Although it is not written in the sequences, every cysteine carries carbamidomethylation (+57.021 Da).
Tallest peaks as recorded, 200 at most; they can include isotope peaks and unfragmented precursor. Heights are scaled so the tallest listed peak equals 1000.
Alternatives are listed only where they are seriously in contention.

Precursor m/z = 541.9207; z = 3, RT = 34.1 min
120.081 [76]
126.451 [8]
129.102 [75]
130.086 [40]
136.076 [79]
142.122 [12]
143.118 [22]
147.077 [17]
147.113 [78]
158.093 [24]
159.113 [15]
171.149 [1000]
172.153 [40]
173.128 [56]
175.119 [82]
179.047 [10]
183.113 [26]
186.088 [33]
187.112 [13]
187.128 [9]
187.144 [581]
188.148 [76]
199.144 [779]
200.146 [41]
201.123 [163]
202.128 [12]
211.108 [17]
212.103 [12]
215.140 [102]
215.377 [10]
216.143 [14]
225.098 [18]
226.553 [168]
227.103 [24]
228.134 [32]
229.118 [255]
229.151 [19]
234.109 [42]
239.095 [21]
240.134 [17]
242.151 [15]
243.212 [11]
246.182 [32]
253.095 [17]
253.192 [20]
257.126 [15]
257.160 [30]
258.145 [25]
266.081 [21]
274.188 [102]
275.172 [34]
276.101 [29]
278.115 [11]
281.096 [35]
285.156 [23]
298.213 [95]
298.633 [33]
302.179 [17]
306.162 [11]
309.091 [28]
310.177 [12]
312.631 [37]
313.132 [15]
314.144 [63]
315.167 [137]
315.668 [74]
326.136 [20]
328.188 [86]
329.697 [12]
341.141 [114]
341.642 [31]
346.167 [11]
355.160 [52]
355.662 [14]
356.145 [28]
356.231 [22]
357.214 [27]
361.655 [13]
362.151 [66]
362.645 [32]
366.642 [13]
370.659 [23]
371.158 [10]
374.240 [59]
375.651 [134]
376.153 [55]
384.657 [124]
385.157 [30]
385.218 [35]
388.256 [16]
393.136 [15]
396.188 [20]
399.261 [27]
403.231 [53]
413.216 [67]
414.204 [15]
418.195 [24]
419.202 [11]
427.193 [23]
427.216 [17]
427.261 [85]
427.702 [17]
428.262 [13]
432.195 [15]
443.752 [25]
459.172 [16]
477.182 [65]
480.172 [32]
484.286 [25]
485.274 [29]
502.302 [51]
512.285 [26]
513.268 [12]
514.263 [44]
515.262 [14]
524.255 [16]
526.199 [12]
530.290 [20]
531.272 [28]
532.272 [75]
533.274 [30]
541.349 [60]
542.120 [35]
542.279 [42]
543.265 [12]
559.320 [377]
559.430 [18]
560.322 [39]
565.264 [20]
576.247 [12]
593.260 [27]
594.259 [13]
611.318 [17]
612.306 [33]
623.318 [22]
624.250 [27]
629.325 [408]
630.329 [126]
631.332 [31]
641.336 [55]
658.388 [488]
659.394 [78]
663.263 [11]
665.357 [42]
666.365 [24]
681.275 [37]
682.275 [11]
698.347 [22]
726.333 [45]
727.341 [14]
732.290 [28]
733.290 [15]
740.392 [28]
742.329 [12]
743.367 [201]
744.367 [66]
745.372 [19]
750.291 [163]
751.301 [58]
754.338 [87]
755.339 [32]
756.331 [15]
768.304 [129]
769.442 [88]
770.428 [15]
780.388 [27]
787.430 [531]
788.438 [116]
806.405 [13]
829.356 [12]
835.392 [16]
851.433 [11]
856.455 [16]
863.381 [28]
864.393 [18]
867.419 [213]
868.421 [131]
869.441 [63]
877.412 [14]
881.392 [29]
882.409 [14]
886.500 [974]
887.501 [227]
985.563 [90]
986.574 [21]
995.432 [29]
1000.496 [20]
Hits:
1. HSHDFGSINPEEVR - 0.99
PTMs: none
Chemical formula: C69H102N22O24
Precursor mass error: -2.1 ppm
Bond coverage: 12 of 13
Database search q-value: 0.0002
Source protein: Galactose-1-phosphate uridylyltransferase (galT, A0ABX5QPN1)
Neutral mass: 1622.740 Da
Interpreted peaks: 120.081 is Imm-F | 158.093 is y1-NH3 | 175.119 is y1 | 225.098 is b2 | 239.095 is b4^2+ | 240.134 is int GSI-H2O | 257.160 is y2-NH3 | 258.145 is int GSI | 274.188 is y2 | 306.162 is y5-H2O^2+ | 312.631 is b5^2+ | 313.132 is b5^2+ M+1 | 315.167 is y5^2+ | 315.668 is y5^2+ M+1 | 341.141 is b6^2+ | 341.642 is b6^2+ M+1 | 356.145 is int PEE | 362.151 is b3 | 375.651 is b7-H2O^2+ | 376.153 is b7-H2O^2+ M+1 | 384.657 is b7^2+ | 385.157 is b7^2+ M+1 | 385.218 is y3-H2O | 403.231 is y3 | 432.195 is b8-H2O^2+ | 459.172 is b4-H2O | 477.182 is b4 | 514.263 is y4-H2O | 515.262 is y4-H2O M+1 | 532.272 is y4 | 533.274 is y4 M+1 | 611.318 is y5-H2O | 612.306 is y5-NH3 | 624.250 is b5 | 629.325 is y5 | 630.329 is y5 M+1 | 631.332 is y5 M+2 | 663.263 is b6-H2O | 681.275 is b6 | 682.275 is b6 M+1 | 726.333 is y6-NH3 | 727.341 is y6-NH3 M+1 | 743.367 is y6 | 744.367 is y6 M+1 | 745.372 is y6 M+2 | 750.291 is b7-H2O | 751.301 is b7-H2O M+1 | 768.304 is b7 | 856.455 is y7 | 863.381 is b8-H2O | 881.392 is b8 | 995.432 is b9 | 1000.496 is y9
Likely also present: VVVEVGQQVK/2 at m/z 542.82, with 147.113 is y1 | 199.144 is b2 | 246.182 is y2 | 298.213 is b3 | 374.240 is y3 | 502.302 is y4 | 559.320 is y5 | 658.388 is y6 | 787.430 is y7 | 886.500 is y8 | 985.563 is y9

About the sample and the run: The specimen is from Fervidobacterium changbaicum. The sample: strain: CBS-1; genome: CP026721. The digestion used trypsin. Instrument: Orbitrap Exploris 480.